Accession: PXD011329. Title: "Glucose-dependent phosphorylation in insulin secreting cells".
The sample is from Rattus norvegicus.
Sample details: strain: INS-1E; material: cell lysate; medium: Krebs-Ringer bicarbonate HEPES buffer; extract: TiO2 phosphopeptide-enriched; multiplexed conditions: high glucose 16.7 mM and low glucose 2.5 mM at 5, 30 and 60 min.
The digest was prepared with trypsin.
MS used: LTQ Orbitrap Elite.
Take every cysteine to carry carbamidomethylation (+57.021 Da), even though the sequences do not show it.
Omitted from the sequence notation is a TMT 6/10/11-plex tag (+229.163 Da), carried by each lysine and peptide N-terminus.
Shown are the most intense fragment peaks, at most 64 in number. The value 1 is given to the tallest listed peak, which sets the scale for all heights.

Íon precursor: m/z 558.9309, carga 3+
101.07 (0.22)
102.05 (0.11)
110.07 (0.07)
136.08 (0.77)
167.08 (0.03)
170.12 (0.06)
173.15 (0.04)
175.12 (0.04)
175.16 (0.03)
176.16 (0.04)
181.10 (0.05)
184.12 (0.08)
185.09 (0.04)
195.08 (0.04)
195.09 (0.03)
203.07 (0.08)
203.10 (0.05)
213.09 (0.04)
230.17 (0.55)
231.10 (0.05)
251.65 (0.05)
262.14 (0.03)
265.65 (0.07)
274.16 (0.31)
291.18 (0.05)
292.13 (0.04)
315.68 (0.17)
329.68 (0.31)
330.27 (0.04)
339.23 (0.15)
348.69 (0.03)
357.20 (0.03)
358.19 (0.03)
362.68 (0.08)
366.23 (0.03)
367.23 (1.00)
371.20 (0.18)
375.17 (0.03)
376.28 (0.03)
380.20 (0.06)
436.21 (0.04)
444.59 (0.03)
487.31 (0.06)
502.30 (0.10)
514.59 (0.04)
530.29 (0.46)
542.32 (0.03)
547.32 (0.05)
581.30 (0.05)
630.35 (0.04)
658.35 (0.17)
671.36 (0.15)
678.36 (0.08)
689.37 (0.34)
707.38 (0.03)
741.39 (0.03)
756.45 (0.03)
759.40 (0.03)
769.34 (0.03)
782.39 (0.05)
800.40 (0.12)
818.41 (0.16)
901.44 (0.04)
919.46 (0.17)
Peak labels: 101.07: immonium Q; 102.05: immonium E; 110.07: immonium H; 136.08: immonium Y; 184.12: b1++; 203.07: y2-H3PO4; 203.10: internal TE-CO; 213.09: internal TE-H2O; 230.17: intact tag; 231.10: internal TE; 265.65: b2++; 292.13: internal YQ; 329.68: b3++; 339.23: a1; 367.23: b1; 371.20: b4-H2O++; 380.20: b4++; 436.21: b5-NH3++; 487.31: internal EK; 502.30: a2; 530.29: b2; 630.35: a3; 658.35: b3; 689.37: y4-H3PO4; 741.39: b4-H2O; 759.40: b4; 769.34: y4-H2O; 818.41: y5-H3PO4; 919.46: y6-H3PO4
ID: HYQTEEKS[Phospho]D [secure]
Calculated mass: 1673.7704 Da
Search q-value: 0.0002
Protein: General transcription factor IIF subunit 2 (Gtf2f2, Q01750)
Protein's organism: Rattus norvegicus